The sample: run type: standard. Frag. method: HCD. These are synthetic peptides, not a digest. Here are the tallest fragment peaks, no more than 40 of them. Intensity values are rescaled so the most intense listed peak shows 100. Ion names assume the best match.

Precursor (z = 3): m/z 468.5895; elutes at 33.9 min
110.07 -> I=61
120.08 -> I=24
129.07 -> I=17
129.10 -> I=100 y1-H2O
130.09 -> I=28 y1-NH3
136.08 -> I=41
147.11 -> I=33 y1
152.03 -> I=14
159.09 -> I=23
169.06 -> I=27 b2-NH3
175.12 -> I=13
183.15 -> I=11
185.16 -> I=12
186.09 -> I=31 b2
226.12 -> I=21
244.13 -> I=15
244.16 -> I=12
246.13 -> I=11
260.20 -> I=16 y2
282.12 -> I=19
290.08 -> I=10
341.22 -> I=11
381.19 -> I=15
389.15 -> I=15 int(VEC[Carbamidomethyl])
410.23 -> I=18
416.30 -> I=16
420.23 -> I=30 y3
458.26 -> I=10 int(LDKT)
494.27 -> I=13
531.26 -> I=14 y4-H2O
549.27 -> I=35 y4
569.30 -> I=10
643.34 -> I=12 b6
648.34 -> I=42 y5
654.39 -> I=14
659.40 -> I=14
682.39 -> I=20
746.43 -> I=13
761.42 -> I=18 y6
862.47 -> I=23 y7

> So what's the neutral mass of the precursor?
It is 1402.747 Da, since (m/z − 1.00728) × 3 gives that value.

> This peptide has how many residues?
The peptide is 12 residues long.

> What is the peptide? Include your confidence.
#1 GQLDKTIVEC[Carbamidomethyl]LK: very high

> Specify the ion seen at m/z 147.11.
m/z 147.11 is due to y1, that is, the last residue (K), charge 1+.

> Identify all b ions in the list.
b2 and b6.